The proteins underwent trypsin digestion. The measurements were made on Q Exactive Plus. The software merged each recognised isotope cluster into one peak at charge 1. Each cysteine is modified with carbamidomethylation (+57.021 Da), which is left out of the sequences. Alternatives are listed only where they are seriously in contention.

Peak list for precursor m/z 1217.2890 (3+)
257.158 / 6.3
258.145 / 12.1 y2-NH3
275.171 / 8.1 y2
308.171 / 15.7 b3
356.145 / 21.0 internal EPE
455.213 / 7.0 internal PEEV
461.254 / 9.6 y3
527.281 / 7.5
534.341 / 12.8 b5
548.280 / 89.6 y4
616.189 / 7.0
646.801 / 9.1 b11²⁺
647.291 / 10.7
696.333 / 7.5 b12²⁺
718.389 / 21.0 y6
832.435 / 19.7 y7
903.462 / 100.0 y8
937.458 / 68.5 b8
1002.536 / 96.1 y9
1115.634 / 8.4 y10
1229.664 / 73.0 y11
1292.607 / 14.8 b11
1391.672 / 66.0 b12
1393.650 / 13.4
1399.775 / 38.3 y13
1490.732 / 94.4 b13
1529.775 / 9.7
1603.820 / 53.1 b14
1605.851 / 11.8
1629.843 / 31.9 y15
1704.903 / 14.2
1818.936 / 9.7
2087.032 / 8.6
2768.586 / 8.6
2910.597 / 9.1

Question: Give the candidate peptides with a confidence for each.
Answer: VAHLINCEPEEVVLTQSTTEGINIVANGISWQK
Reliability: high, 99%

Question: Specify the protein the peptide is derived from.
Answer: Putative cysteine desulfurase (csd, A0A060HNY5), residues 71 to 103.

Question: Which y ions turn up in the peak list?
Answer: y2, y3, y4, y6, y7, y8, y9, y10, y11, y13 and y15.

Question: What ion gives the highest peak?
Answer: The signal at m/z 903.462 is annotated y8: the last 8 residues (ANGISWQK), charge 1+.